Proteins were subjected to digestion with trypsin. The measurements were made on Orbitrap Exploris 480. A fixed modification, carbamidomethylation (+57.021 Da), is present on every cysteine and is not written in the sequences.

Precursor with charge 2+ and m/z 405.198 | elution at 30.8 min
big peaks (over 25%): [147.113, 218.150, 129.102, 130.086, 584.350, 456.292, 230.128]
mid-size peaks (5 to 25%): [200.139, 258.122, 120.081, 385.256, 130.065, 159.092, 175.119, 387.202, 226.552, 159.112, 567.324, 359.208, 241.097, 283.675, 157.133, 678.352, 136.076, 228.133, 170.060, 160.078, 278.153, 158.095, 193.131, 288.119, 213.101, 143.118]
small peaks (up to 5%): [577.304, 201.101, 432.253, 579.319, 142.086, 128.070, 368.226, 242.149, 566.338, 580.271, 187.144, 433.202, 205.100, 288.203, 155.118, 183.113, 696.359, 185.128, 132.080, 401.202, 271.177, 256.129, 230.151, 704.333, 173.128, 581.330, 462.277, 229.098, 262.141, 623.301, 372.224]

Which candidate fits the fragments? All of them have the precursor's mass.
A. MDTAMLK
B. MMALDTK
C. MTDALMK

Chosen: C (MTDALMK). Tally of matched b and y ions: 3 for A, 2 for B and 5 for C.

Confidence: 98%
Peak identities: 147.113 [y1] | 129.102 [y1-H2O] | 130.086 [y1-NH3] | 678.352 [y6] | 278.153 [y2] | 288.119 [int. TDA] | 577.304 [y5] | 205.100 [a2] | 401.202 [int. TDAL] | 462.277 [y4]